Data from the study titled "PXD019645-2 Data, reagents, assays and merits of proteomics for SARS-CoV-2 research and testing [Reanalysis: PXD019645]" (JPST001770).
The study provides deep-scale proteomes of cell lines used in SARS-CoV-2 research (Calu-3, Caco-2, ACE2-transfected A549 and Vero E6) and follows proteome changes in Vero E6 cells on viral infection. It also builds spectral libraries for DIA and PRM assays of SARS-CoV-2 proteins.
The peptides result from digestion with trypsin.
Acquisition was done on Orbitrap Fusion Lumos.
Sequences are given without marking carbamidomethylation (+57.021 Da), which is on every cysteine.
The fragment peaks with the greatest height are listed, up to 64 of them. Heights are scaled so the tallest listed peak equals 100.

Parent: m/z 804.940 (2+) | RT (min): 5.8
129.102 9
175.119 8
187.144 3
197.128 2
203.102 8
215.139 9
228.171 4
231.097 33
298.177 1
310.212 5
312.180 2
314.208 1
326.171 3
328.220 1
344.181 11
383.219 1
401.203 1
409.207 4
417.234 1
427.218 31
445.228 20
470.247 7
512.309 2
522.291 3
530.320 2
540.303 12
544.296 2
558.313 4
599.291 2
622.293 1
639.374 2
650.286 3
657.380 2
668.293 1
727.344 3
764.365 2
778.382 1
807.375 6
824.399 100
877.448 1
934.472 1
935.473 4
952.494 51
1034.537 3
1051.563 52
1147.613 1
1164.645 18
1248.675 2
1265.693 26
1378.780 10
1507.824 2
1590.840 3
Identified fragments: 175.12 [y1 +R] | 312.18 [y2 +H] | 470.25 [y4 +SA] | 599.29 [y5 +E] | 727.34 [y6 +Q] | 824.40 [y7 +P] | 952.49 [y8 +K] | 1051.56 [y9 +V] | 1164.65 [y10 +I] | 1265.69 [y11 +T] | 1378.78 [y12 +I] | 1507.82 [y13 +E] | 231.10 [b2 +TE] | 344.18 [b3 +I] | 445.23 [b4 +T] | 558.31 [b5 +I] | 657.38 [b6 +V] | 807.38 [y7-NH3] | 935.47 [y8-NH3] | 1034.54 [y9-NH3] | 1147.61 [y10-NH3] | 1248.68 [y11-NH3] | 326.17 [b3-H2O] | 427.22 [b4-H2O] | 540.30 [b5-H2O] | 639.37 [b6-H2O] | 203.10 [a2] | 417.23 [a4] | 530.32 [a5] | 187.14 [int. IT-CO] | 197.13 [int. IT-H2O] | 215.14 [int. IT] | 228.17 [int. VK] | 310.21 [int. ITI-H2O] | 314.21 [int. TIV] | 328.22 [int. ITI] | 650.29 [int. PQESAH]
Best candidate: TEITIVKPQESAHR - very strong
Formula: C69H117N21O23
Bonds covered: 12 of 13
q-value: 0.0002
Measured neutral mass: 1607.865 Da
Residues whose order the peaks leave open: S11-A12